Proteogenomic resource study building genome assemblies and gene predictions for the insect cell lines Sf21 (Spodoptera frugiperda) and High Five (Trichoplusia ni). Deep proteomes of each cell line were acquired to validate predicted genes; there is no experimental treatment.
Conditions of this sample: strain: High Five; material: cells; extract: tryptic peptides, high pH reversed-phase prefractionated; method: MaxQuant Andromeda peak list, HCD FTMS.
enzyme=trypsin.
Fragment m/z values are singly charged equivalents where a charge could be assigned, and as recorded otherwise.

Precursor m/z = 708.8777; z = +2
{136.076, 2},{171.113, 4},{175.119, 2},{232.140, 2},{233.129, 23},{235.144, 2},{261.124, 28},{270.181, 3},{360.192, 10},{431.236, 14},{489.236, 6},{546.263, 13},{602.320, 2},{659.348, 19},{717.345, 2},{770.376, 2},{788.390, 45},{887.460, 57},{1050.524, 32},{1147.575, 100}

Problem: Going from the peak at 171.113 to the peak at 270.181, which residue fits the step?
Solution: The two peaks differ by 99.068; this matches valine (V), residue mass 99.068.

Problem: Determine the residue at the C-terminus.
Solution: Arginine, symbol R.

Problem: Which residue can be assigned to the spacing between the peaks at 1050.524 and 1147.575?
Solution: Difference 97.051, in line with proline (P) (residue mass 97.053).

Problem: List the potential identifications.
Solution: LGVPYVELDAQGR 99%

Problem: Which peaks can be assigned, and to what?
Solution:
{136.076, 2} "Imm-Y",{171.113, 4} "b(2)",{175.119, 2} "y(1)",{232.140, 2} "y(2)",{233.129, 23} "internal-PY-CO",{235.144, 2} "?",{261.124, 28} "internal-PY",{270.181, 3} "b(3)",{360.192, 10} "internal-VPY",{431.236, 14} "y(4)",{489.236, 6} "internal-PYVE",{546.263, 13} "y(5)",{602.320, 2} "internal-PYVEL",{659.348, 19} "y(6)",{717.345, 2} "internal-PYVELD",{770.376, 2} "y(7)-H2O",{788.390, 45} "y(7)",{887.460, 57} "y(8)",{1050.524, 32} "y(9)",{1147.575, 100} "y(10)"

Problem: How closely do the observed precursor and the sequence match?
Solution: The deviation from the calculated m/z of 708.8777 is 0.0 ppm.

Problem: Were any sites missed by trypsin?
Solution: None were missed.

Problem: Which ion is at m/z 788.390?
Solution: The ion y(7) gives the peak at m/z 788.390; it corresponds to the last 7 residues (ELDAQGR), charge 1+.